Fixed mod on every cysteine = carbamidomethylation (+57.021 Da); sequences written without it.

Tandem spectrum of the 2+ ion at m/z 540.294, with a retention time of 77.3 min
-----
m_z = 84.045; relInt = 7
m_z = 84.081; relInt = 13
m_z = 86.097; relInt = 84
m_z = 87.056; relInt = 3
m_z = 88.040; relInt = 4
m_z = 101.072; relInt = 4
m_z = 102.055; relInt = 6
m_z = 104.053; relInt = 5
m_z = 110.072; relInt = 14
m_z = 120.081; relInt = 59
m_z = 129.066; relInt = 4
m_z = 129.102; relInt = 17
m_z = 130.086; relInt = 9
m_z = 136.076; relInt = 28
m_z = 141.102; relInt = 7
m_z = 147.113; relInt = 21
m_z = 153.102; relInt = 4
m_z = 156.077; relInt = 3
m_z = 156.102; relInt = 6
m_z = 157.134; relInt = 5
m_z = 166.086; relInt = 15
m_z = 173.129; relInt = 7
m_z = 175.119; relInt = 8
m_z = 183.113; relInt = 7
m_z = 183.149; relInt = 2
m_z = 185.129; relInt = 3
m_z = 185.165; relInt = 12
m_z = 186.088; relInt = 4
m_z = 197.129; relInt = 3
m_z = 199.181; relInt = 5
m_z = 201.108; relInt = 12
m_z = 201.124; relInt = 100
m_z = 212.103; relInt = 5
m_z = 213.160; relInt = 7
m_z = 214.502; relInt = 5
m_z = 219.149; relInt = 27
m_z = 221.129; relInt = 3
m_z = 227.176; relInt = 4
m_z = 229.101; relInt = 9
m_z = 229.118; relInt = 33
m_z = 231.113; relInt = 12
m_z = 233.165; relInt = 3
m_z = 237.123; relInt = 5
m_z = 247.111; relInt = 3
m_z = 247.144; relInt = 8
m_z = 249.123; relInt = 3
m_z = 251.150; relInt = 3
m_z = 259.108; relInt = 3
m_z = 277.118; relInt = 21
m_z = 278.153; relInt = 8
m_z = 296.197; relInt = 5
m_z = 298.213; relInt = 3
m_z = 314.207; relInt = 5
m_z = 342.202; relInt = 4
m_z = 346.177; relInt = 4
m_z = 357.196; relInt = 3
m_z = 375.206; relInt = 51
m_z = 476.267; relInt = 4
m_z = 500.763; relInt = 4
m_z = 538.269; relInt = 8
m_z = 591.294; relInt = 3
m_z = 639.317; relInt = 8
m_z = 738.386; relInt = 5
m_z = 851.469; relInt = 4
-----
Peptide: DILVTYPMK
Chance of being right: 0.99
Molecular formula: C50H82N10O14S
Calculated monoisotopic mass: 1078.5733 Da
Matched intensity: 61%
Backbone bonds with an ion: 7 of 8
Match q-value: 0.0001
Measured neutral mass: 1078.573 Da
Residues whose order the peaks leave open: D1-I2
Fragment assignments: 201.12 = a2, 86.10 = Imm-L/I, 375.21 = y3, 229.12 = b2, 136.08 = Imm-Y, 147.11 = y1, 129.10 = y1-H2O, 84.08 = Imm-K-NH3, 185.17 = LV-CO internal, 201.11 = PM-CO internal, 130.09 = y1-NH3, 229.10 = PM internal, 639.32 = y5, 538.27 = y4, 278.15 = y2, 213.16 = LV internal, 199.18 = IL-CO internal, 314.21 = a3, 104.05 = Imm-M, 738.39 = y6, 851.47 = y7, 342.20 = b3, 88.04 = a1, 227.18 = IL internal, 357.20 = y3-H2O

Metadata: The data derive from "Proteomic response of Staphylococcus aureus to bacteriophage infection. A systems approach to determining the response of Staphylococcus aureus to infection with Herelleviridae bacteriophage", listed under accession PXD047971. Material from Staphylococcus aureus was analysed. Sample conditions: strain: SA191REV (sequence type 239); material: cells; medium: LB. The digest was prepared with trypsin. Instrument: Q Exactive HF.